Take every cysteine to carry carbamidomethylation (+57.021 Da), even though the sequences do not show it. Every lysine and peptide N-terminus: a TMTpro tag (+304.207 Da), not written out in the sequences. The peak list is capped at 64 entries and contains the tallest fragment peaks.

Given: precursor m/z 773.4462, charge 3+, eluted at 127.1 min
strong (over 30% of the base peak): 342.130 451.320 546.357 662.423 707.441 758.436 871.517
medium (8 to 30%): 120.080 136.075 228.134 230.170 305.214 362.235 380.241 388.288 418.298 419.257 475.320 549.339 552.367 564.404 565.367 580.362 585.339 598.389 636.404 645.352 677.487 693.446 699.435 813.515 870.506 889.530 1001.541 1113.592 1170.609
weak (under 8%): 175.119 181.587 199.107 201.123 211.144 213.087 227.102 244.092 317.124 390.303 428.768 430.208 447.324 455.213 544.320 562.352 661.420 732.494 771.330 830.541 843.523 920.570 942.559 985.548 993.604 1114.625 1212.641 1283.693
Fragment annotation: 451.320 (y1); 564.404 (y2); 677.487 (y3); 830.541 (y4); 993.604 (y5); 362.235 (b1); 475.320 (b2); 546.357 (b3); 758.436 (b5); 871.517 (b6); 1212.641 (b9); 813.515 (y4-NH3); 447.324 (a2); 843.523 (a6); 199.107 (int PE-CO); 211.144 (int LP); 213.087 (int PD); 227.102 (int PE); 317.124 (int YH(+15.99)); 342.130 (int PED); 430.208 (int LYH(+15.99)); 455.213 (int DLPE); 771.330 (int PEDLYH(+15.99)); 136.075 (imm(Y)); 305.214 (intact tag)
Candidates: {"GLAPDLPEDLYH(+15.99)LIK": "90%"}
PTMs: oxidation on H12; Theoretical neutral mass: 2317.3179 Da; Precursor mass error: -0.5 ppm; Share of listed intensity explained: 51%; Bond coverage: 11 of 14; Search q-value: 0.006; Protein's organism: Mus musculus; Order not fixed by the main ion series: P4-D5, P7-D9

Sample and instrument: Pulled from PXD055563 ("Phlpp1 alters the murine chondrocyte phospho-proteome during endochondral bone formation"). The biological source of the sample is Mus musculus. Recorded for this sample: material: chondrocytes; extract: total protein (unenriched); fraction: 08. Protease for the digest: trypsin. Which instrument? Orbitrap Fusion Lumos.